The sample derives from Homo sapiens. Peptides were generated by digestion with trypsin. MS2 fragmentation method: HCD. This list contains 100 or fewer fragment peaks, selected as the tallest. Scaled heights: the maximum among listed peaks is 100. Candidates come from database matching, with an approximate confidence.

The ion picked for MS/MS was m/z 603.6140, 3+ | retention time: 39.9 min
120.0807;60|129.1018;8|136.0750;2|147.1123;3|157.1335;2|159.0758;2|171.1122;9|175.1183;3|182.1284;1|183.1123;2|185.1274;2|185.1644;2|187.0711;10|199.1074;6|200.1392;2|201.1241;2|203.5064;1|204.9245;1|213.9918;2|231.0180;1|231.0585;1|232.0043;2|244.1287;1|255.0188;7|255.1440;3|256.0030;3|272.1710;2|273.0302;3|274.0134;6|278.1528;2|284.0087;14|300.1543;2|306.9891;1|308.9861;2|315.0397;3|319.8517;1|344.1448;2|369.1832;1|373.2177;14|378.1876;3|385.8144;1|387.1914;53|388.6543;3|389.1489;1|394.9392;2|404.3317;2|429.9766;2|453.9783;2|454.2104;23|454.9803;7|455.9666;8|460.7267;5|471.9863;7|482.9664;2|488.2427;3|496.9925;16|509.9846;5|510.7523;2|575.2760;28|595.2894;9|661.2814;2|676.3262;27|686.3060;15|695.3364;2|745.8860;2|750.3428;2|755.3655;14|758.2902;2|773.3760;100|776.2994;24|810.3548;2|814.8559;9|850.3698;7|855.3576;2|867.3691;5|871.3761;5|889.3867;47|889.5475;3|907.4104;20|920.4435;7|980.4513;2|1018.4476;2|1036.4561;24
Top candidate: KN[Deamidated]SSQDDLFPTSDTPR
Est. probability: 95%
Competing matches: KNSSQ[Deamidated]DDLFPTSDTPR (5%)
Elemental formula: C75H117N21O31
Calculated monoisotopic mass: 1807.8224 Da
Precursor error: -1.3 ppm
From protein: RNA polymerase II-associated protein 3 (RPAP3, Q9H6T3)
Protein positions: 478-493
Species: Homo sapiens
Neutral mass: 1807.820 Da
Matched peaks, taking the likeliest candidate:
m/z 175.1183: y1
m/z 272.1710: y2
m/z 373.2177: y3
m/z 488.2427: y4
m/z 575.2760: y5
m/z 676.3262: y6
m/z 773.3760: y7
m/z 387.1914: y7++
m/z 920.4435: y8
m/z 460.7267: y8++
m/z 244.1287: b2
m/z 661.2814: b6
m/z 776.2994: b7
m/z 388.6543: b7++
m/z 889.3867: b8
m/z 1036.4561: b9
m/z 255.1440: y2-NH3
m/z 755.3655: y7-H2O
m/z 378.1876: y7-H2O++
m/z 758.2902: b7-H2O
m/z 871.3761: b8-H2O
m/z 1018.4476: b9-H2O
m/z 171.1122: internal PT-CO
m/z 199.1074: internal PT
m/z 231.0585: internal DD
m/z 344.1448: internal DDL
m/z 120.0807: F immonium